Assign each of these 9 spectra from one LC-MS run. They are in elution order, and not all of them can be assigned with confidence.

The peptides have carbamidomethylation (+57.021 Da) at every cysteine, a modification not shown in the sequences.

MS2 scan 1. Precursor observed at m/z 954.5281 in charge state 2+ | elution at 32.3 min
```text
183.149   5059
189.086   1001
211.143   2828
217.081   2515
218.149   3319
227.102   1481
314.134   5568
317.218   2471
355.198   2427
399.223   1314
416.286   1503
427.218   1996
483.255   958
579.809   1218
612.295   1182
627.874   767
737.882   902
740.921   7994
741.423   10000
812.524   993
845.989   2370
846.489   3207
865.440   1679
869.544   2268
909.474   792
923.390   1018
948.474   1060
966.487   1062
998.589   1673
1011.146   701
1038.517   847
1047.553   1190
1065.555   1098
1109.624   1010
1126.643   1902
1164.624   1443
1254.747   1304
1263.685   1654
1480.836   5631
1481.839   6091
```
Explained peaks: y2 218.149, y3 317.218, y4 416.286, y8 812.524, y9 869.544, y10 998.589, y11 1126.643, y12 1254.747, y12²⁺ 627.874, y14 1480.836, y14²⁺ 740.921, y16²⁺ 845.989, b2 217.081, b3 314.134, b4 427.218, b8 909.474, b9 1038.517, y11-NH3 1109.624, a2 189.086, a4 399.223, PI-CO internal 183.149, PI internal 211.143, EP internal 227.102, PEK internal 355.198, PEKQ internal 483.255, PEKQE internal 612.295, y14²⁺ iso1 741.423, y16²⁺ iso1 846.489, y14 iso1 1481.839
Peptide call: SEPIPEKQEGPVTVVVAK via the M+1 peak (99%)
Mods: none
Source protein: Protein disulfide-isomerase (CTHT_0067360, G0SGS2)
Protein's organism: Chaetomium thermophilum

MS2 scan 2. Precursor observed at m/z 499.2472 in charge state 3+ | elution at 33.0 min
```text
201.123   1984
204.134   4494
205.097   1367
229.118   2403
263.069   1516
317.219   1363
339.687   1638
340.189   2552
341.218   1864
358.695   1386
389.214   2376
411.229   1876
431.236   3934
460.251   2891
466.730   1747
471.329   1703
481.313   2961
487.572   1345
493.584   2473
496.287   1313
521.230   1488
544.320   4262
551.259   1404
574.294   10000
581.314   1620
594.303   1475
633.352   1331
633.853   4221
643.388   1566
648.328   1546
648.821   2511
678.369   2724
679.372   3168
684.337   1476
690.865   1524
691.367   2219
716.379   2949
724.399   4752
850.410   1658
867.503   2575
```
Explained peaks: y2 204.134, y5 594.303, y11²⁺ 648.821, y12²⁺ 684.337
Peptide call: GAAPEVKPQGFWGK and an aluminium ion in place of three protons (+23.958 Da), position not fixed by the fragments (40%) or another sequence or form (60%)

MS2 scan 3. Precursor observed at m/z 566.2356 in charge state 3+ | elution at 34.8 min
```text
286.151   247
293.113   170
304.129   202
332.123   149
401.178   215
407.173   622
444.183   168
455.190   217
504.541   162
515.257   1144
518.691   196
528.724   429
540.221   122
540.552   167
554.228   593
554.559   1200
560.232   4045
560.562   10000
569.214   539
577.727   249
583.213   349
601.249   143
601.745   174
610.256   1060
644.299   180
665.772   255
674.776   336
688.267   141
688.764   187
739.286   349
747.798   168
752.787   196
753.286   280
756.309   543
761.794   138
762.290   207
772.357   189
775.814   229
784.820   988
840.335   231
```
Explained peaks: nothing assigned
Peptide call: unassigned

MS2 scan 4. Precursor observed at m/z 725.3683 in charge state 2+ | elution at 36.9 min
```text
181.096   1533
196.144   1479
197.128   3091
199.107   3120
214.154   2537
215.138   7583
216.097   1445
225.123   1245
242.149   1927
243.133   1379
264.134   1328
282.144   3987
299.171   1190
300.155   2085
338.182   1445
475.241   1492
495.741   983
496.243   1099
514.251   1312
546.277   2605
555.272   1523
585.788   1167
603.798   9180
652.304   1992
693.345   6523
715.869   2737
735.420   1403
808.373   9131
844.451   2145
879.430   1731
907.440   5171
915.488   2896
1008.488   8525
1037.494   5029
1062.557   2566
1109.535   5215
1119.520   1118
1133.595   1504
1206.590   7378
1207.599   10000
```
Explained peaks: y2 338.182, y3 475.241, y4 546.277, y5 693.345, y6 808.373, y7 907.440, y8 1008.488, y9 1109.535, y9²⁺ 555.272, y10 1206.590, y10²⁺ 603.798, b2 243.133, y8-H2O²⁺ 495.741, b2-H2O 225.123, a2 215.138, PT-H2O internal 181.096, PT internal 199.107, PTT-H2O internal 282.144, PTT internal 300.155, PTTVD internal 514.251, y8-H2O²⁺ iso1 496.243, y10 iso1 1207.599
Peptide call: ELPTTVDFAHYR via the M+1 peak (90%)
Mods: none
Source protein: ATP synthase subunit d, mitochondrial (CTHT_0014470, G0S1Q8)
Protein's organism: Chaetomium thermophilum

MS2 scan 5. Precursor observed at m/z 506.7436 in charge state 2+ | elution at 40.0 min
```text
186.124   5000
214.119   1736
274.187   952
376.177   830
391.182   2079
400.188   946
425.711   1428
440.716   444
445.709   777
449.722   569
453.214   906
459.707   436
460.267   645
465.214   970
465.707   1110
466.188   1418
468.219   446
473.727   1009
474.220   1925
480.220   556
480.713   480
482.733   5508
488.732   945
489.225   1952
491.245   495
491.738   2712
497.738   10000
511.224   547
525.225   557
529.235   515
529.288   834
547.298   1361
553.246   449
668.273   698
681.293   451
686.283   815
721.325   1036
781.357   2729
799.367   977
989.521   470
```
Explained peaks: y2 274.187, y3 460.267, y4 547.298, y5 686.283, y6 799.367, y6²⁺ 400.188, y7²⁺ 449.722, b2 214.119, b4 466.188, y4-H2O 529.288, y5-H2O 668.273, y6-H2O 781.357, y6-H2O²⁺ 391.182, y7-H2O²⁺ 440.716, a2 186.124, precursor-H2O²⁺ 497.738
Peptide call: NVLDSWVR with an aluminium ion in place of three protons (+23.958 Da); the site is not settled (90%)
Source protein: ATP synthase subunit 4 (CTHT_0003360, G0RZL3)
Protein's organism: Chaetomium thermophilum

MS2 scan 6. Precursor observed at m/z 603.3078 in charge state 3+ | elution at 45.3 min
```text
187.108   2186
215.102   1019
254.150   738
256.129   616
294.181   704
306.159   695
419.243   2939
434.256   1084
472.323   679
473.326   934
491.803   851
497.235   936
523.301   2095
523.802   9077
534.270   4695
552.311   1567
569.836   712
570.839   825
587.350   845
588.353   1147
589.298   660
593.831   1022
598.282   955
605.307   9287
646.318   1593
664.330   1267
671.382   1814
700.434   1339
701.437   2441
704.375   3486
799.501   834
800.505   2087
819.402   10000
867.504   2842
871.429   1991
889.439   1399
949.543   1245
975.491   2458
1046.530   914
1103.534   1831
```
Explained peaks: y2 306.159, y3 419.243, y4 534.270, y5 605.307, y6 704.375, y7 819.402, y9 975.491, y10 1046.530, b7 664.330, b10 889.439, b12 1103.534, b3-H2O 254.150, b6-H2O 589.298, b7-H2O 646.318, b10-H2O 871.429, VD-CO internal 187.108, VD internal 215.102, TGP internal 256.129
Peptide call: IGTAYTGPAGVDVADLMR via the M+1 peak (99%)
Mods: none
Source protein: Mitochondrial import receptor subunit TOM20 (CTHT_0034620, G0S6E4)
Protein's organism: Chaetomium thermophilum

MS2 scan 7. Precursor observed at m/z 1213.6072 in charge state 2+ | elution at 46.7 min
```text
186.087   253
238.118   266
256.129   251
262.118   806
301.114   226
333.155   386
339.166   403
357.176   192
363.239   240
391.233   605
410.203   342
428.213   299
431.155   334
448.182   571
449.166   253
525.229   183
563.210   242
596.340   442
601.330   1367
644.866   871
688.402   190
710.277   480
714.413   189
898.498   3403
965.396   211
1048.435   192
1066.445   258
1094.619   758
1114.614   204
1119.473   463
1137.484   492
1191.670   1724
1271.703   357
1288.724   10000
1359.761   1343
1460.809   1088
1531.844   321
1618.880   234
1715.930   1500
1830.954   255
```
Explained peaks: y5 601.330, y6 714.413, y8 898.498, y10 1094.619, y11 1191.670, y11²⁺ 596.340, y12 1288.724, y12²⁺ 644.866, y13 1359.761, y14 1460.809, y15 1531.844, y16 1618.880, y17 1715.930, y18 1830.954, b2 262.118, b3 333.155, b4 448.182, b6 710.277, b9 965.396, b10 1066.445, b11 1137.484, y12-NH3 1271.703, b4-NH3 431.155, b10-H2O 1048.435, b11-H2O 1119.473, NA internal 186.087, PSA-H2O internal 238.118, PSA internal 256.129, NAD internal 301.114, PSAT internal 357.176, PPPV internal 391.233, PSATA internal 428.213, ADFD internal 449.166
Peptide call: FNADFDPSATAPPPVPSLPSIER via the M+1 peak (99%)
Mods: none
Source protein: Exocyst complex component EXO84 (CTHT_0034630, G0S6E5)
Protein's organism: Chaetomium thermophilum

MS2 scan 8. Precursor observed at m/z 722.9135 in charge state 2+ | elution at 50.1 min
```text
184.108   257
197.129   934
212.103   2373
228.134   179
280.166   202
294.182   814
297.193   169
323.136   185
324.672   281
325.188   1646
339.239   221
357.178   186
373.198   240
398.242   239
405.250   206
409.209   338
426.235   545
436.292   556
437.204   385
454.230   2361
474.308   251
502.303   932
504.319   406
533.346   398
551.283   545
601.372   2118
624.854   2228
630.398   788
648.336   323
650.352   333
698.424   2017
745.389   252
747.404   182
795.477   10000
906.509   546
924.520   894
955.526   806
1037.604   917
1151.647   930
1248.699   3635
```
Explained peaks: y4 504.319, y5 601.372, y6 698.424, y7 795.477, y7²⁺ 398.242, y8 924.520, y9 1037.604, y11 1248.699, y11²⁺ 624.854, b2 197.129, b3 294.182, b6 650.352, b7 747.404, b11 1151.647, y8-H2O 906.509, PN-CO internal 184.108, PN internal 212.103, NL internal 228.134, PNL internal 325.188, PLK internal 339.239, NLE internal 357.178, PPPL internal 405.250, PPLK internal 436.292, PNLE internal 454.230, PPPPL internal 502.303, PPPLK internal 533.346, PNLEP internal 551.283, PPPPLK internal 630.398, PNLEPP internal 648.336
Peptide call: PVPNLEPPPPLKF (99%)
Mods: none
Source protein: NADH dehydrogenase [ubiquinone] 1 beta subcomplex subunit 9 (CTHT_0048190, G0SAY0)
Protein's organism: Chaetomium thermophilum
Cleavage: one end was not made by the enzyme

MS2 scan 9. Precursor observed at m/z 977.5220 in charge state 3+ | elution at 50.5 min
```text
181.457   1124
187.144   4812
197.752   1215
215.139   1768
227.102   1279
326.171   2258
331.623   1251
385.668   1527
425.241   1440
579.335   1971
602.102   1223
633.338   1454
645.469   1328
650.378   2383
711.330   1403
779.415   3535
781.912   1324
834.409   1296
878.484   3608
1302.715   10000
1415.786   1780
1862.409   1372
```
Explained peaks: y5 579.335, y6 650.378, y7 779.415, y8 878.484, y12 1302.715, y13 1415.786, b2 215.139, a2 187.144, PE internal 227.102, PEV internal 326.171, PEVV internal 425.241
Peptide call: TISN(+0.98)GLTVELNDGTVLPEVVVEAPLGHR (75%) or TISNGLTVELN(+0.98)DGTVLPEVVVEAPLGHR (10%)
Source protein: 2-methylcitrate dehydratase-like protein (CTHT_0013170, G0S1D1)
Protein's organism: Chaetomium thermophilum

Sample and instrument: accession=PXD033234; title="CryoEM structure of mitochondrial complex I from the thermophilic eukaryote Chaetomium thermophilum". The sample derives from Thermochaetoides thermophila. Purified complex I reduced with TCEP, alkylated with IAA, digested on S-Trap, C18 desalted; nanoLC on 50 cm C18 column, 45 min gradient, Orbitrap Fusion Lumos data-dependent HCD. Recorded for this sample: material: purified mitochondrial complex I. Proteolysis: trypsin. The peptide ions were fragmented by HCD; the mass spectrometer was Orbitrap Fusion Lumos.